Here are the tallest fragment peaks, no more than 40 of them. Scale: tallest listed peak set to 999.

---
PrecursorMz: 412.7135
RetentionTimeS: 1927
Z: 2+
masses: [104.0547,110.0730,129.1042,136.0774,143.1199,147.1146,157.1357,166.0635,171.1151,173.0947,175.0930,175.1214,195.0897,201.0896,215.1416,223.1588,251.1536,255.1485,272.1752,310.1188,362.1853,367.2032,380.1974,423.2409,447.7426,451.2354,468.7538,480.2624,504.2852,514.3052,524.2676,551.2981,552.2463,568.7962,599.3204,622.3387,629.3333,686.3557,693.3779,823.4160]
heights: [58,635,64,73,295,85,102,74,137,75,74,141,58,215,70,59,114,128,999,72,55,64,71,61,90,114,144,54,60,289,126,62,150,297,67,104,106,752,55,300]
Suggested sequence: MAAAGFTR
Confidence: 0.90
Modifications: none
Theoretical neutral mass: 823.4011 Da
Share of listed intensity explained: 9%
Bond coverage: 6 of 7
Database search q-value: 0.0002
Order not fixed by the main ion series: F6-T7
Annotation: y1 (175.1214), y6 (622.3387), a2 (175.0930), y5 (551.2981), y3 (423.2409), Imm-M (104.0547), y7 (693.3779), y4 (480.2624)
Probable second peptide in the scan: VAEIHGDIEPR/3 at m/z 412.56, with b2 (171.1151), y2 (272.1752), y4 (514.3052), y5 (629.3333), y6 (686.3557), y7 (823.4160)

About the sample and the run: The protease used was trypsin. Data were collected with HCD fragmentation on Q Exactive HF-X.